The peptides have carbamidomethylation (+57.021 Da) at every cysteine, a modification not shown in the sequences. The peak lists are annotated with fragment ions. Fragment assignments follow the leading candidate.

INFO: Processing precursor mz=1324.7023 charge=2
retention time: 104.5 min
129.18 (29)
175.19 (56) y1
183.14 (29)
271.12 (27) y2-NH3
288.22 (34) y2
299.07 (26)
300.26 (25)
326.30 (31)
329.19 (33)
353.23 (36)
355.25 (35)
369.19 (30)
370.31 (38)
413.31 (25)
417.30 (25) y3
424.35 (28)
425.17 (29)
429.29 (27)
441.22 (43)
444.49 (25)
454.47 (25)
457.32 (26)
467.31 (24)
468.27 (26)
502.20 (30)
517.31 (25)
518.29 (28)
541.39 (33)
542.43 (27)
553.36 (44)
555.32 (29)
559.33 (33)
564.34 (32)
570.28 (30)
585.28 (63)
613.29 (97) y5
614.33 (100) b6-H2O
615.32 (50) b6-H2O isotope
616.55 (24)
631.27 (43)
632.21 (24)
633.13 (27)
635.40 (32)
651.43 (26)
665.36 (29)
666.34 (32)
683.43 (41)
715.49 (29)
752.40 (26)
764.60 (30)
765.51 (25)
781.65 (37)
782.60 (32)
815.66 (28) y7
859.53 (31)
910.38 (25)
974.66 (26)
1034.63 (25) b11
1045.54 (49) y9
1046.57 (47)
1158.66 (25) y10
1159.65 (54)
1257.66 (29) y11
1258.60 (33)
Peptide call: FTINGVGSSGNPLFVITETTPVELR
P(correct): 90%
Alternatives: none
Mods: none; Calculated mass: 2647.3857 Da; Explained intensity: 25%; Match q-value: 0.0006; Protein match: Uncharacterized protein (SPN3US_0169, G5DER2); Measured neutral mass: 2647.390 Da

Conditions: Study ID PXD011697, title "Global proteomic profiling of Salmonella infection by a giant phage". Sample species: Salmonella phage SPN3US. Experimental condition: material: cells; medium: M9CA medium with glucose. The digestion used trypsin. The data come from Orbitrap Fusion Lumos. Low-resolution MS/MS; allow 0.5 m/z on fragment masses.